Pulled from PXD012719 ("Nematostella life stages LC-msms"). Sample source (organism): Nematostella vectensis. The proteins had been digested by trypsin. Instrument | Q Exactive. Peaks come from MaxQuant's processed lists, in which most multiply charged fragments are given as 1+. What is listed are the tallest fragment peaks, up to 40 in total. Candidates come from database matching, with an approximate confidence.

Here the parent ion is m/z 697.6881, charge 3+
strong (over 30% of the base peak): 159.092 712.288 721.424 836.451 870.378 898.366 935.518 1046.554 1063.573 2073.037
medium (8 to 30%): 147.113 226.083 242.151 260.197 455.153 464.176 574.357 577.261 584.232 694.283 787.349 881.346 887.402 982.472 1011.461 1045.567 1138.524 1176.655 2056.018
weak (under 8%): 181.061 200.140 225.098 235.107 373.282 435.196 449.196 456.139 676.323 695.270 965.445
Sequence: QNDDKQWLQVDFSNIIK, near certain
Mods: none
Mass error: -0.4 ppm
Share of listed intensity explained: 75%
Cleavages seen: 9 of 16
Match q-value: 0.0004
Protein: Uncharacterized protein (NEMVEDRAFT_v1g247592, A7SV43)
Location: 540-556
Neutral mass: 2090.042 Da
Order taken from the database: Q1-W7, S13-N14
Assigned peaks:
- 836.45: y7
- 935.52: y8
- 1063.57: y9
- 898.37: b7-NH3
- 159.09: imm(W)
- 1046.55: y9-NH3
- 721.42: y6
- 712.29: b6-NH3
- 574.36: y5
- 1045.57: y9-H2O
- 1011.46: b8-NH3
- 260.20: y2
- 1176.66: y10
- 147.11: y1
- 455.15: b4-H2O
- 226.08: b2-NH3
- 1138.52: b9-H2O
- 242.15: internal-LQ
- 584.23: b5-NH3
- 464.18: internal-DFSN
- 235.11: internal-FS
- 373.28: y3
- 456.14: b4-NH3
- 225.10: b2-H2O
- 449.20: b7-H2O++